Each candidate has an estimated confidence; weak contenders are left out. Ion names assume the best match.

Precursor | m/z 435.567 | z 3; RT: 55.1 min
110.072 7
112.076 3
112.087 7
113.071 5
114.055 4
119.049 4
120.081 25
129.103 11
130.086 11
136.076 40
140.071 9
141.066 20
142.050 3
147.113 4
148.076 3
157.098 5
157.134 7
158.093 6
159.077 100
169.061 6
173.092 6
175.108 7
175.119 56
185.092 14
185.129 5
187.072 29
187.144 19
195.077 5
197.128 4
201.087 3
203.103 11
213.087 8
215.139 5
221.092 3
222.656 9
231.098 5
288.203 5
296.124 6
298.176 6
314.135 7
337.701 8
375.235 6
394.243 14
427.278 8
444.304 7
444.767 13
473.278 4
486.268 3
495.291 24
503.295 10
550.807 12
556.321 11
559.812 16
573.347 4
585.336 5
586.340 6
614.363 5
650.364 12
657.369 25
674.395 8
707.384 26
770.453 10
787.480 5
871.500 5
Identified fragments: y1 at 175.119; y3 at 444.304; y3(2+) at 222.656; y4 at 573.347; y5 at 674.395; y5(2+) at 337.701; y6 at 787.480; y6(2+) at 394.243; y7(2+) at 444.767; y8(2+) at 495.291; y9(2+) at 559.812; b2 at 187.072; y1-17 at 158.093; y3-17 at 427.278; y4-17 at 556.321; y5-17 at 657.369; y6-17 at 770.453; y7-17 at 871.500; y9-18(2+) at 550.807; b2-18 at 169.061; a2 at 159.077; int. AE-28 at 173.092; int. TT-28 at 175.108; int. TT-18 at 185.092; int. TL-28 at 187.144; int. TL-18 at 197.128; int. AE at 201.087; int. TT at 203.103; int. ET-18 at 213.087; int. TL at 215.139; int. ET at 231.098; imm R-17 at 112.087
Candidate peptides: {"DAETTLTELRR": "99%"}
Explained intensity: 63%; Bond coverage: 8 of 10; Organism: Mus musculus; Precursor neutral mass: 1303.679 Da; Stretches of unproven order: D1-A2, L9-R10

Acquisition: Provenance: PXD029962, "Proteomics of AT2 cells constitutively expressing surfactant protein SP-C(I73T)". Sample organism: Mus musculus. Experimental condition: strain: C57BL/6J; material: isolated lung alveolar type 2 cells; genotype: wild type (WT/CreERT). The protein sample was treated with trypsin for digestion. Precursors were fragmented using HCD; instrument: Q Exactive HF.